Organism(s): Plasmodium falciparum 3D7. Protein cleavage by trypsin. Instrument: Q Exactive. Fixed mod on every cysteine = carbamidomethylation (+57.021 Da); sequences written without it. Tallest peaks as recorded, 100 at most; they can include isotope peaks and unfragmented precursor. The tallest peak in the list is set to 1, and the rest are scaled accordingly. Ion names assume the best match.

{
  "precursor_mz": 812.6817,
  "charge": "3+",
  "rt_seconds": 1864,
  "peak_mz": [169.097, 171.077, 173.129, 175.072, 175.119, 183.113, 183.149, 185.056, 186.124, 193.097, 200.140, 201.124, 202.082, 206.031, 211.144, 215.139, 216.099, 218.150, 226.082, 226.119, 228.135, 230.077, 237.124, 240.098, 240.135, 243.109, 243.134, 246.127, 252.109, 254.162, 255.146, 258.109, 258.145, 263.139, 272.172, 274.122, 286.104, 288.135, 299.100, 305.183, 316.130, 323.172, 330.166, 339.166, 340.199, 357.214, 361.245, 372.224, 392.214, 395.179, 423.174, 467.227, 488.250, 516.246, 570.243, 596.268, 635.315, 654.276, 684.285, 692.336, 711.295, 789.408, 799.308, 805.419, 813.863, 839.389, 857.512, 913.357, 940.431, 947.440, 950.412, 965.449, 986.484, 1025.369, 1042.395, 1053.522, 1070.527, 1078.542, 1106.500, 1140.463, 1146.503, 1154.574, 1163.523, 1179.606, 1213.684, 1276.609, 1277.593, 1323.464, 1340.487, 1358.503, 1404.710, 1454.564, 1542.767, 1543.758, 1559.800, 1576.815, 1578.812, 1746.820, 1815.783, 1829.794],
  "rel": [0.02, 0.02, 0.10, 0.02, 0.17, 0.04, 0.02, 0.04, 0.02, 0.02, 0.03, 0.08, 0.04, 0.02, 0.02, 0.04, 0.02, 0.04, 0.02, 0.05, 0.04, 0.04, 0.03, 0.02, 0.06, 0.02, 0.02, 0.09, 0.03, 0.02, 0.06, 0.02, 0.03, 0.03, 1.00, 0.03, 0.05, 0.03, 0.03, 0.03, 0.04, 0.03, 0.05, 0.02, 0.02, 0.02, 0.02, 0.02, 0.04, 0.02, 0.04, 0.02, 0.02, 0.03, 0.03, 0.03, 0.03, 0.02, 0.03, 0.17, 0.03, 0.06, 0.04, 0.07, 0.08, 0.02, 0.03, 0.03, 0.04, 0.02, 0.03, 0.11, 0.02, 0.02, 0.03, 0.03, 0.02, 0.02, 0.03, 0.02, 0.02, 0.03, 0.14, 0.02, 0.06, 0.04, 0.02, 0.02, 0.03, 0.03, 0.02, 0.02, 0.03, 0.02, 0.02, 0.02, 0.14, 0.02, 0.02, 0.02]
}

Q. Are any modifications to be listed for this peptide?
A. Negative.

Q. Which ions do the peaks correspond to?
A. 272.172: y2; 692.336: y6; 175.119: y1; 965.449: y8; 173.129: internal SI-CO; 246.127: internal IC-CO; 201.124: internal SI; 805.419: y7; 255.146: y2-NH3; 202.082: internal ND-CO; 183.113: internal SI-H2O; 799.308: b7; 423.174: b4; 230.077: internal ND; 570.243: b5; 635.315: y5; 1042.395: b9; 1340.487: b12-H2O; 252.109: internal NH; 913.357: b8; 1358.503: b12; 684.285: b6; 274.122: internal IC; 947.440: y8-H2O; 1078.542: y9; 395.179: a4; 1025.369: b9-NH3; 254.162: y2-H2O; 1454.564: b13-NH3

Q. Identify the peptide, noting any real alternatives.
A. GNNHFNDNENDSICIGTFDPR
Assignment confidence: high

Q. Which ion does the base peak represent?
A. The peak at m/z 272.172 comes from y2, that is, the last 2 residues (PR), charge 1+.

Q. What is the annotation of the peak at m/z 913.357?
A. You are looking at b8 at m/z 913.357, which corresponds to the first 8 residues (GNNHFNDN), charge 1+.

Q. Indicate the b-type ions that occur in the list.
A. b4, b5, b6, b7, b8, b9 and b12.

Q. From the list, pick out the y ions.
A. y1, y2, y5, y6, y7, y8 and y9.